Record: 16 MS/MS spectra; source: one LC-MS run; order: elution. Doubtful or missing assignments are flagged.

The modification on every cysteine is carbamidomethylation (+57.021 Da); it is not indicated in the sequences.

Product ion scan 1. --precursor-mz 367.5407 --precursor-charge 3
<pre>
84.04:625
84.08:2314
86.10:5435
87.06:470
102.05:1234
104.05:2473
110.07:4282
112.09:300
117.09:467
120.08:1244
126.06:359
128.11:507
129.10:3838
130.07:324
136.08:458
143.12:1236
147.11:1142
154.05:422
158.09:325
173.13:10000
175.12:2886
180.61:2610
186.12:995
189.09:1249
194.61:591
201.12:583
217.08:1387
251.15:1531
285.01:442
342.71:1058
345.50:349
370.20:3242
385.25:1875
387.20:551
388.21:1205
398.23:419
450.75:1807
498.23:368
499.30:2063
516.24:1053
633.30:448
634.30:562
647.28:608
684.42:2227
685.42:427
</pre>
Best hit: SISEGKNPLR
Certainty: confident, 99%
Calculated monoisotopic mass: 1099.5986 Da
Precursor error: +1.5 ppm
Residues the ladder does not order: S1-I2, S3-E4, G5-K6, P8-L9
Peak annotations: 175.12 -> y1, 385.25 -> y3, 499.30 -> y4, 684.42 -> y6, 342.71 -> y6^2+, 450.75 -> y8^2+, 201.12 -> b2, 158.09 -> y1-17, 398.23 -> y7-18^2+, 173.13 -> a2, 186.12 -> GK internal, 189.09 -> SE-28 internal, 217.08 -> SE internal, 84.04 -> immonium E-18, 84.08 -> immonium K-17, 86.10 -> immonium L/I, 87.06 -> immonium N, 102.05 -> immonium E, 112.09 -> immonium R-17

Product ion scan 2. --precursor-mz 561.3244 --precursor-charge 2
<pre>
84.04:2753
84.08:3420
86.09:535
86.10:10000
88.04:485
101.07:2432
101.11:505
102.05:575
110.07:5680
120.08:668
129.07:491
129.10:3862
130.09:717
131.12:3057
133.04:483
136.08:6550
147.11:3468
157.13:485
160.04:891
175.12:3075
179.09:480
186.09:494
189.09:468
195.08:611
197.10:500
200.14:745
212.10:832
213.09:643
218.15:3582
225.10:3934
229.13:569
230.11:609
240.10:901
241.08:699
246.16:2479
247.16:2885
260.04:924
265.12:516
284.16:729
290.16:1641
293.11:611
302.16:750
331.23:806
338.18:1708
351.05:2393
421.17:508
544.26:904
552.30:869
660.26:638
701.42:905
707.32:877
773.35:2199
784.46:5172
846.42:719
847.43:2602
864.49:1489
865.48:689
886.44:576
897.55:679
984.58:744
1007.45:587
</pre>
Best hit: HSIPTLLANR
Certainty: fairly confident, 90%
Calculated monoisotopic mass: 1120.6353 Da
Precursor error: -0.9 ppm
Residues the ladder does not order: P4-N9
Peak annotations: 175.12 -> y1, 784.46 -> y7, 897.55 -> y8, 984.58 -> y9, 225.10 -> b2, 338.18 -> b3, 197.10 -> a2, 86.10 -> immonium L/I, 110.07 -> immonium H
Probable second peptide in the scan: QEYEQLIAK/2 at m/z 561.30, with 147.11 -> y1, 218.15 -> y2, 331.23 -> y3, 421.17 -> b3, 701.42 -> y6, 864.49 -> y7

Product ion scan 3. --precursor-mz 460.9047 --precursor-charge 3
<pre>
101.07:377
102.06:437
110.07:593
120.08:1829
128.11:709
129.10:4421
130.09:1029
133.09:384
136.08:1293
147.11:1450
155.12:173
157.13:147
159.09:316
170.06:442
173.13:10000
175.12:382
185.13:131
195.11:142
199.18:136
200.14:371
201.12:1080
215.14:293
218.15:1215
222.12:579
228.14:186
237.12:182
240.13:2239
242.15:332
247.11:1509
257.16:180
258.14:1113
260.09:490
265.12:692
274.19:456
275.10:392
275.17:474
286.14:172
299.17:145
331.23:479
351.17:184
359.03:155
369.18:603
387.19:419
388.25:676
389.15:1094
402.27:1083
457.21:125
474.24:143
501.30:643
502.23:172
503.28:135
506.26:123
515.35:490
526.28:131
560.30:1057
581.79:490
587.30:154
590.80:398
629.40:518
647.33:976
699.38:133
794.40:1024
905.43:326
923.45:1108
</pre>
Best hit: SIEKEFSGDLQK
Certainty: confident, 99%
Calculated monoisotopic mass: 1379.6933 Da
Precursor error: -0.7 ppm
Residues the ladder does not order: S1-I2
Peak annotations: 147.11 -> y1, 275.17 -> y2, 388.25 -> y3, 503.28 -> y4, 560.30 -> y5, 647.33 -> y6, 794.40 -> y7, 923.45 -> y8, 526.28 -> y9^2+, 590.80 -> y10^2+, 201.12 -> b2, 587.30 -> b5, 129.10 -> y1-18, 130.09 -> y1-17, 257.16 -> y2-18, 258.14 -> y2-17, 905.43 -> y8-18, 581.79 -> y10-18^2+, 173.13 -> a2, 242.15 -> LQ internal, 260.09 -> SGD internal, 286.14 -> GDL internal, 369.18 -> EKE-18 internal, 387.19 -> EKE internal, 101.07 -> immonium Q, 102.06 -> immonium E, 120.08 -> immonium F

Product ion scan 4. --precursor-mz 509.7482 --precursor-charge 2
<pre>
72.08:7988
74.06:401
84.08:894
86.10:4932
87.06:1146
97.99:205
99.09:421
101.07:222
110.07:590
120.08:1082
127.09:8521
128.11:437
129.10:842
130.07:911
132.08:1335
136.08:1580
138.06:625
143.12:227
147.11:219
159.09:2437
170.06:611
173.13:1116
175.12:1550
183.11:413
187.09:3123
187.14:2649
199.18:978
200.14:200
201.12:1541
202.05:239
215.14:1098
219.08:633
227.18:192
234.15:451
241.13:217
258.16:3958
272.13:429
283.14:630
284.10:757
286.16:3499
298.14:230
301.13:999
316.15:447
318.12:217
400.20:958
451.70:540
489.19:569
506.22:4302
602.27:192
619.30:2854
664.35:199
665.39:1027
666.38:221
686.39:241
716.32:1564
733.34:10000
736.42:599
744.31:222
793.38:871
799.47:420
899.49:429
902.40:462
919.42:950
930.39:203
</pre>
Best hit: VWNLGNCR
Certainty: confident, 99%
Calculated monoisotopic mass: 1017.4814 Da
Precursor error: +0.4 ppm
Residues the ladder does not order: G5-C7
Peak annotations: 175.12 -> y1, 506.22 -> y4, 619.30 -> y5, 733.34 -> y6, 919.42 -> y7, 286.16 -> b2, 400.20 -> b3, 318.12 -> y2-17, 489.19 -> y4-17, 602.27 -> y5-17, 716.32 -> y6-17, 902.40 -> y7-17, 451.70 -> y7-17^2+, 258.16 -> a2, 301.13 -> WN internal, 72.08 -> immonium V, 86.10 -> immonium L/I, 87.06 -> immonium N, 159.09 -> immonium W

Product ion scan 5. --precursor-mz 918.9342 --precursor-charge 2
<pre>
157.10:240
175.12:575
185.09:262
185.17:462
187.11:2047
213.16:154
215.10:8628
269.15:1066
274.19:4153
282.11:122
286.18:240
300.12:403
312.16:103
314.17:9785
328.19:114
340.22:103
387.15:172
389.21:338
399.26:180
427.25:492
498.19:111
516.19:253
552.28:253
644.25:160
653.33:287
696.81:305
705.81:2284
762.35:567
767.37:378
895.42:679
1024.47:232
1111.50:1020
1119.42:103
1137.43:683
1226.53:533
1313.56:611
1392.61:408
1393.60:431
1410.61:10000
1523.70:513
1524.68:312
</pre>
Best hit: DVVIPSDSEQNTYDVR
Certainty: confident, 99%
Calculated monoisotopic mass: 1835.8537 Da
Precursor error: +0.1 ppm
Residues the ladder does not order: D1-V2
Peak annotations: 175.12 -> y1, 274.19 -> y2, 389.21 -> y3, 552.28 -> y4, 653.33 -> y5, 767.37 -> y6, 895.42 -> y7, 1024.47 -> y8, 1111.50 -> y9, 1226.53 -> y10, 1313.56 -> y11, 1410.61 -> y12, 705.81 -> y12^2+, 1523.70 -> y13, 762.35 -> y13^2+, 215.10 -> b2, 314.17 -> b3, 427.25 -> b4, 1392.61 -> y12-18, 1393.60 -> y12-17, 696.81 -> y12-18^2+, 187.11 -> a2, 286.18 -> a3, 399.26 -> a4, 157.10 -> PS-28 internal, 185.09 -> PS internal, 185.17 -> VI-28 internal, 213.16 -> VI internal, 282.11 -> PSD-18 internal, 300.12 -> PSD internal, 387.15 -> PSDS internal, 516.19 -> PSDSE internal, 644.25 -> PSDSEQ internal

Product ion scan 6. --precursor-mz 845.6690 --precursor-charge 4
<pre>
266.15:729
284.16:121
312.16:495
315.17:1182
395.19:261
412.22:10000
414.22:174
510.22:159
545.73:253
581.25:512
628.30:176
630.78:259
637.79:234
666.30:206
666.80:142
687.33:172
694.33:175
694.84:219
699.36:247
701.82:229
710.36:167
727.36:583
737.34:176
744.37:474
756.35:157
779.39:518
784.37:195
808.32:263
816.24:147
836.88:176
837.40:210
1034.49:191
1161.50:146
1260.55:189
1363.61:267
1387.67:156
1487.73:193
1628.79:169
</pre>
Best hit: IIPGANHESDPNAAVAAAQAASGQPVDTTGGVPPAQ
Certainty: tentative, 60%
Peak annotations: 315.17 -> y3, 412.22 -> y4, 1034.49 -> b10, 1387.67 -> b14, 694.33 -> b14^2+, 779.39 -> b16^2+, 1628.79 -> b17, 395.19 -> y4-17, 266.15 -> PPA internal, 312.16 -> PVD internal, 694.84 -> b14^2+ 13C

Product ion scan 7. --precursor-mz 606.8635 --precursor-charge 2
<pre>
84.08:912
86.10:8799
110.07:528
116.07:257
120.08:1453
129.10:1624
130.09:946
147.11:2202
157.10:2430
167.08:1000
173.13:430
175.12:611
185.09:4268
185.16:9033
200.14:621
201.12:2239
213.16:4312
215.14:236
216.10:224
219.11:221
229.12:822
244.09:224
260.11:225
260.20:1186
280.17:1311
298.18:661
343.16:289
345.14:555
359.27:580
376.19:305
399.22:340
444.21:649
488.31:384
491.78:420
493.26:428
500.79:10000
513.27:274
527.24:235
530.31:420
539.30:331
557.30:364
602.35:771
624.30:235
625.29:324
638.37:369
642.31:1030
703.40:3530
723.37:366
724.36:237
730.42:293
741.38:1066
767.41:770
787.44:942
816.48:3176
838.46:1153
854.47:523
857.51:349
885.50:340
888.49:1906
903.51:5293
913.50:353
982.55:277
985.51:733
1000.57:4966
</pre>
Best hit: VLPSITNEVLK
Certainty: confident, 99%
Calculated monoisotopic mass: 1211.7125 Da
Precursor error: -0.1 ppm
Residues the ladder does not order: V1-L2
Peak annotations: 147.11 -> y1, 260.20 -> y2, 359.27 -> y3, 488.31 -> y4, 602.35 -> y5, 703.40 -> y6, 816.48 -> y7, 903.51 -> y8, 1000.57 -> y9, 500.79 -> y9^2+, 213.16 -> b2, 854.47 -> b8, 129.10 -> y1-18, 130.09 -> y1-17, 885.50 -> y8-18, 982.55 -> y9-18, 491.78 -> y9-18^2+, 185.16 -> a2, 157.10 -> PS-28 internal, 167.08 -> PS-18 internal, 173.13 -> SI-28 internal, 185.09 -> PS internal, 201.12 -> SI internal, 215.14 -> IT internal, 216.10 -> TN internal, 229.12 -> EV internal, 244.09 -> NE internal, 280.17 -> LPS-18 internal, 298.18 -> LPS internal, 343.16 -> NEV internal, 345.14 -> TNE internal, 399.22 -> PSIT internal, 444.21 -> TNEV internal, 513.27 -> PSITN internal, 642.31 -> PSITNE internal, 84.08 -> immonium K-17, 86.10 -> immonium L/I

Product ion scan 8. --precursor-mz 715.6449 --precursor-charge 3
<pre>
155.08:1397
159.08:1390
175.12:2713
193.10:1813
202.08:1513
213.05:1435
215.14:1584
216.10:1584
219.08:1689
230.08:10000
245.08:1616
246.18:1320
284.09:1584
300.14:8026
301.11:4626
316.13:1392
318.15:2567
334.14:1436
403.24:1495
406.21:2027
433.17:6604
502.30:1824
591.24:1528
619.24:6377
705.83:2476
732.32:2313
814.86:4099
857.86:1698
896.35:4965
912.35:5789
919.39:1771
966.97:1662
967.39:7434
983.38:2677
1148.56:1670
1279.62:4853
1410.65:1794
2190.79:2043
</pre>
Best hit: VSMIPGYDGEIADEDM[Oxidation]CVK
Certainty: tentative, 50%
Next best: VSM[Oxidation]IPGYDGEIADEDMCVK [doubtful, 35%]
The site of the modification is ambiguous.
Peak annotations (top candidate): 246.18 -> y2, 406.21 -> y3, 912.35 -> y7, 983.38 -> y8, 857.86 -> y15^2+, 318.15 -> b3, 919.39 -> y8-64, 300.14 -> b3-18, 433.17 -> PGYD internal, 619.24 -> PGYDGE internal

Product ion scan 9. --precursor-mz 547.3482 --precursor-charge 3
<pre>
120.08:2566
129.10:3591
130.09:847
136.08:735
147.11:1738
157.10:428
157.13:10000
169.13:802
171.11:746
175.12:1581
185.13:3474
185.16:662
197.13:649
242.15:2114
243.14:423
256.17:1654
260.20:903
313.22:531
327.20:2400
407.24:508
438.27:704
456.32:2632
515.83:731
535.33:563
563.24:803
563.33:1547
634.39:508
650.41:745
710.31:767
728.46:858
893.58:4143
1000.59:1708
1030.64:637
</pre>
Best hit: ALGVVAVHPVLQPVIK
Certainty: confident, 99%
Calculated monoisotopic mass: 1639.0185 Da
Precursor error: +2.6 ppm
Residues the ladder does not order: A1-L2, V5-V7, P9-Q12, P13-V14
Peak annotations: 147.11 -> y1, 260.20 -> y2, 456.32 -> y4, 893.58 -> y8, 1030.64 -> y9, 515.83 -> y9^2+, 650.41 -> y12^2+, 728.46 -> y14^2+, 185.13 -> b2, 242.15 -> b3, 129.10 -> y1-18, 130.09 -> y1-17, 157.13 -> a2, 157.10 -> GV internal, 169.13 -> PV-28 internal, 171.11 -> LG internal, 197.13 -> PV internal, 256.17 -> GVV internal, 327.20 -> GVVA internal, 407.24 -> VAVH internal, 438.27 -> PVLQ internal, 535.33 -> PVLQP internal, 634.39 -> PVLQPV internal

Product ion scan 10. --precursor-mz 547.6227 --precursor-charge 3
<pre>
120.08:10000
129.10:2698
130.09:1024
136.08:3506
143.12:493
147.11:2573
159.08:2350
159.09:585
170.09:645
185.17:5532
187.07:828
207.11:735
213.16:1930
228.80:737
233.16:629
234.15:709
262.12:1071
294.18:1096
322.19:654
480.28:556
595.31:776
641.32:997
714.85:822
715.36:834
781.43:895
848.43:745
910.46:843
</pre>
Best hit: VLFNSEDIKDSVFK
Certainty: fairly confident, 90%
Calculated monoisotopic mass: 1639.8457 Da
Precursor error: +0.3 ppm
Residues the ladder does not order: V1-L2, N4-K9, S11-V12
Peak annotations: 147.11 -> y1, 294.18 -> y2, 480.28 -> y4, 595.31 -> y5, 641.32 -> y11^2+, 714.85 -> y12^2+, 213.16 -> b2, 129.10 -> y1-18, 130.09 -> y1-17, 185.17 -> a2, 262.12 -> FN internal, 120.08 -> immonium F

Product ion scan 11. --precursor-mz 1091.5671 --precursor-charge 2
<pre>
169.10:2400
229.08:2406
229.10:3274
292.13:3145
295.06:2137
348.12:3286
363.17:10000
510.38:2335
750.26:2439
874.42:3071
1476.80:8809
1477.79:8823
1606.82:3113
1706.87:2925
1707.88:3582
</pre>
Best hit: YQALTEPSELDTGKELFIK
Certainty: tentative, 60%
Peak annotations: 1476.80 -> y13, 1706.87 -> y15, 292.13 -> b2, 363.17 -> b3, 1477.79 -> y13 13C, 1707.88 -> y15 13C

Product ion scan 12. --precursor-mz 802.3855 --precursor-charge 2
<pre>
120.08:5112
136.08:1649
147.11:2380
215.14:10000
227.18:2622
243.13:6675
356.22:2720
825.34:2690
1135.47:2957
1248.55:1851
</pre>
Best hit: EILLFYHSMCYK
Certainty: fairly confident, 90%
Calculated monoisotopic mass: 1602.7575 Da
Precursor error: -0.6 ppm
Residues the ladder does not order: E1-I2, F5-Y6, H7-Y11
Peak annotations: 147.11 -> y1, 825.34 -> y6, 1135.47 -> y8, 1248.55 -> y9, 243.13 -> b2, 356.22 -> b3, 215.14 -> a2, 227.18 -> IL internal, 120.08 -> immonium F, 136.08 -> immonium Y

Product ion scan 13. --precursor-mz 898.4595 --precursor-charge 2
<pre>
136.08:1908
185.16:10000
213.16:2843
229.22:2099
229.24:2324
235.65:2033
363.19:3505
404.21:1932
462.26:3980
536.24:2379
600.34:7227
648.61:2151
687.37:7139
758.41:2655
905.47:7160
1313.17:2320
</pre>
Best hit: VIEDSSFLFASPVQEK
Certainty: fairly confident, 90%
Calculated monoisotopic mass: 1794.9040 Da
Precursor error: +0.3 ppm
Residues the ladder does not order: V1-I2, E3-L8, P12-V13, Q14-K16
Peak annotations: 404.21 -> y3, 600.34 -> y5, 687.37 -> y6, 758.41 -> y7, 905.47 -> y8, 213.16 -> b2, 185.16 -> a2

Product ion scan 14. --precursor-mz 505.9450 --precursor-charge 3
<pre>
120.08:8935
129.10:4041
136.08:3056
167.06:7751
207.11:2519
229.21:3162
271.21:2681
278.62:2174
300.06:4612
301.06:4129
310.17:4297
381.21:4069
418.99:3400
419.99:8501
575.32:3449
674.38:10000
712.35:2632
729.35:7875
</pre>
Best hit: KIEFGVLNSFAYK
Certainty: fairly confident, 90%
Calculated monoisotopic mass: 1514.8133 Da
Precursor error: -0.1 ppm
Residues the ladder does not order: K1-G5, N8-F10, Y12-K13
Peak annotations: 310.17 -> y2, 381.21 -> y3, 729.35 -> y6, 575.32 -> b5, 674.38 -> b6, 129.10 -> y1-18, 120.08 -> immonium F, 136.08 -> immonium Y

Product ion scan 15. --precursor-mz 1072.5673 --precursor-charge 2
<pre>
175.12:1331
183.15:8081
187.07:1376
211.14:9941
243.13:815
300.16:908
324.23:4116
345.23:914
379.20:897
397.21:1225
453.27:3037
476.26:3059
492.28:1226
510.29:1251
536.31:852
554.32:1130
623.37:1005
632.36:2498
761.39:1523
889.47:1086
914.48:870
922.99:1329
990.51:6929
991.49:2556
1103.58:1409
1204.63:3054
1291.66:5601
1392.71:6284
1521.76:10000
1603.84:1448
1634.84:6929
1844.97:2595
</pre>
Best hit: EGIPIIETSTLTQEGVMGLR
Certainty: confident, 99%
Calculated monoisotopic mass: 2143.1195 Da
Precursor error: +0.3 ppm
Residues the ladder does not order: E1-G2, G15-V16, G18-L19
Peak annotations: 175.12 -> y1, 345.23 -> y3, 476.26 -> y4, 632.36 -> y6, 761.39 -> y7, 889.47 -> y8, 990.51 -> y9, 1103.58 -> y10, 1204.63 -> y11, 1291.66 -> y12, 1392.71 -> y13, 1521.76 -> y14, 1634.84 -> y15, 1844.97 -> y17, 922.99 -> y17^2+, 187.07 -> b2, 300.16 -> b3, 397.21 -> b4, 510.29 -> b5, 623.37 -> b6, 914.48 -> y17-17^2+, 379.20 -> b4-18, 492.28 -> b5-18, 183.15 -> IP-28 internal, 211.14 -> IP internal, 243.13 -> IE internal, 324.23 -> IPI internal, 453.27 -> PIIE internal

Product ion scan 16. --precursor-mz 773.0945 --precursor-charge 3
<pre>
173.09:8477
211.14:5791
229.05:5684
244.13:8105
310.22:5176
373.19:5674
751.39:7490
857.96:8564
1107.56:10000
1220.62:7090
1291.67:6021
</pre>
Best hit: TAAFLVPLVNAILQDGPDAVHR
Certainty: fairly confident, 90%
Calculated monoisotopic mass: 2316.2590 Da
Precursor error: +1.1 ppm
Residues the ladder does not order: T1-A2, F4-V6, P7-N10, L13-D15, G16-R22
Peak annotations: 751.39 -> y7, 1107.56 -> y10, 1220.62 -> y11, 1291.67 -> y12, 857.96 -> y16^2+, 173.09 -> b2, 244.13 -> b3, 373.19 -> b4-18, 211.14 -> PL internal, 310.22 -> LVP internal

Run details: The sample originates from Caenorhabditis elegans. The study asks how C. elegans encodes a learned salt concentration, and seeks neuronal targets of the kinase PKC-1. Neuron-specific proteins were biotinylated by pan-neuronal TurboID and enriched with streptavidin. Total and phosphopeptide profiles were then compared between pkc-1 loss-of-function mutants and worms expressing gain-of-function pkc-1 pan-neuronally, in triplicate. Recorded for this sample: material: whole animals, neuronal proteins labelled by TurboID; genotype: pan-neuronal pkc-1(A160E) gain of function; pan-neuronal TurboID; time: young adult; extract: streptavidin-enriched proteins, total peptides. Digestion of the proteins employed trypsin. These are HCD spectra acquired on Q Exactive HF.